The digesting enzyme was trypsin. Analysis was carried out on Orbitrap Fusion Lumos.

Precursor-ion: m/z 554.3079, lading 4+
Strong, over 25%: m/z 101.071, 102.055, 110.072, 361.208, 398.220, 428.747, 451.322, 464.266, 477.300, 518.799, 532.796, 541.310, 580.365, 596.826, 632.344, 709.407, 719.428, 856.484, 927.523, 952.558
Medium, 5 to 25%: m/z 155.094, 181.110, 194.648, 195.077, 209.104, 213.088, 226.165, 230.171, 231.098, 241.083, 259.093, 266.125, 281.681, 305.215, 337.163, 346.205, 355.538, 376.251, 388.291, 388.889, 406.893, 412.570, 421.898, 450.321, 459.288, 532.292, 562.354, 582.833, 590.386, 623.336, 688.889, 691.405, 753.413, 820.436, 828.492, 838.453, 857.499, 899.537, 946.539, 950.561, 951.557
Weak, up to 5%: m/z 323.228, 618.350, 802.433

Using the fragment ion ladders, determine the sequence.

The 4+ precursor ion, m/z 554.3079, has neutral mass 2213.202 Da.

Reading the y ions from the C-terminus, with water plus a proton (19.018) as the start:
y1 451.322: +432.304 = K(+304.21)
y2 580.365: +129.043 = E
y3 709.407: +129.042 = E
y4 838.453: +129.046 = E
From the final y ion to the whole peptide (MH+): 1375.76 = unidentified residues

Start at 1.007 (a proton) and follow the b series from the N-terminus:
b1 376.251: +375.244 = A with the terminal +304.21
b2 477.300: +101.049 = T
b3 590.386: +113.086 = L/I
b4 719.428: +129.042 = E
b5 856.484: +137.056 = H
b6 927.523: +71.039 = A

From b 927.523, y 838.453 and the neutral mass: 449.24 = unidentified residues

The steps fix [+304.2071]-ATLEHA[449.24 Da]EEEK[+304.2071], where a mass stands for residues that they leave open. Any L could be I.

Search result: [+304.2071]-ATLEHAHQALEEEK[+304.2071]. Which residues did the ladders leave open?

HQAL accounts for the 449.24 gap (calc. 449.239).
The peptide's calculated mass is 2213.194 Da.

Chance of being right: 99%
Fragment assignments:
101.07 Imm-Q
102.06 Imm-E
110.07 Imm-H
181.11 internal-HA-CO
209.10 internal-HA
226.17 y1++
231.10 internal-EE-CO
241.08 internal-EE-H2O
259.09 internal-EE
266.13 internal-HQ
281.68 y2-H2O++
305.22 tag ion
337.16 internal-AHQ
346.21 y3-H2O++
376.25 b1+
398.22 b8+++
421.90 b9+++
428.75 b5++
451.32 y1+
459.29 b2-H2O+
464.27 b6++
477.30 b2+
532.80 b7++
562.35 y2-H2O+
580.37 y2+
590.39 b3+
596.83 b8++
623.34 b9-H2O++
632.34 b9++
688.89 b10++
709.41 y3+
719.43 b4+
753.41 b11++
820.44 y4-H2O+
828.49 a5+
838.45 y4+
856.48 b5+
927.52 b6+